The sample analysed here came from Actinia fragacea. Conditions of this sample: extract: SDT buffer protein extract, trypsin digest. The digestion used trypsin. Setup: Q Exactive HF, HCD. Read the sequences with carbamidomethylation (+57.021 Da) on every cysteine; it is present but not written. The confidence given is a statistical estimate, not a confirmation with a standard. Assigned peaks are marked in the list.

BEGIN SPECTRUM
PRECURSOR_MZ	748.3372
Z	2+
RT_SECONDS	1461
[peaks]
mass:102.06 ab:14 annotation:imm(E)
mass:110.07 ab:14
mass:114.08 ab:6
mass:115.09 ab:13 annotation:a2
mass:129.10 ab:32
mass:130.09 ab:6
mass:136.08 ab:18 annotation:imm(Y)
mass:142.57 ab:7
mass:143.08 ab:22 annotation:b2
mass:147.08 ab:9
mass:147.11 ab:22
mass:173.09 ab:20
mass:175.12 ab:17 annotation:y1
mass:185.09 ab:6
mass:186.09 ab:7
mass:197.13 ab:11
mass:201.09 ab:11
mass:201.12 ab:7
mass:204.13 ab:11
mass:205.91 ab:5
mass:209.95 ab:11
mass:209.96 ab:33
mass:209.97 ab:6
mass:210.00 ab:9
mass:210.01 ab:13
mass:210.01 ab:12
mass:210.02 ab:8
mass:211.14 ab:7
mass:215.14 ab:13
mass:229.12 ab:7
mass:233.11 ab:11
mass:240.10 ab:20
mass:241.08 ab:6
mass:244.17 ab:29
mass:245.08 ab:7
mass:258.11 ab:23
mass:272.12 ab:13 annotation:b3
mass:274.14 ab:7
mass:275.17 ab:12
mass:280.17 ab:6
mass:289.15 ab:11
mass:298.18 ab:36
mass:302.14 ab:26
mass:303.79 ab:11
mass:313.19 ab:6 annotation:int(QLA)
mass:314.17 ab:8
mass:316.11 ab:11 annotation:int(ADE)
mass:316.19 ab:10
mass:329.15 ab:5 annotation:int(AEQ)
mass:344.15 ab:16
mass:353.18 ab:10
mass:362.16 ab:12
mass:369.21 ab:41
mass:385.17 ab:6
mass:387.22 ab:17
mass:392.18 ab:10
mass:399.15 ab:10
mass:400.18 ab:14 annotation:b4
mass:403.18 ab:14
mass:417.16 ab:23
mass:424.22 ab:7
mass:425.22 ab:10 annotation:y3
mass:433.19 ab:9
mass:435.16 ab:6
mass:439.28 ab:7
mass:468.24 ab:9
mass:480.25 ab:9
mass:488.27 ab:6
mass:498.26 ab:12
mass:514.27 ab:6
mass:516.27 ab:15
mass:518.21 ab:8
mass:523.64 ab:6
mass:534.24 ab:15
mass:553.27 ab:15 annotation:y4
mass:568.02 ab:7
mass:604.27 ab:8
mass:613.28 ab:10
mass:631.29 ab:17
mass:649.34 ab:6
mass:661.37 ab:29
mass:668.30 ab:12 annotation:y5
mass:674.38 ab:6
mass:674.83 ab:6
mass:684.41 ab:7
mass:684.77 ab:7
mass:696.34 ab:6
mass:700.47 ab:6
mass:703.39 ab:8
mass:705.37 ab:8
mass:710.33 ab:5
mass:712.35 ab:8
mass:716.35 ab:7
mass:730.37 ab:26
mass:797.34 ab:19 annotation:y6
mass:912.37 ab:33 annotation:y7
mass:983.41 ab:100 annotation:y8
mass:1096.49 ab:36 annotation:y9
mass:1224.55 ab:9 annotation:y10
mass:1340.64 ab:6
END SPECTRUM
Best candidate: AAEQLADEDQSYR (almost certain, 99%)
PTMs: none
Monoisotopic mass: 1494.6587 Da
Precursor error: +0.8 ppm
Bonds covered: 10 of 12
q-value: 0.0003
Neutral mass: 1494.660 Da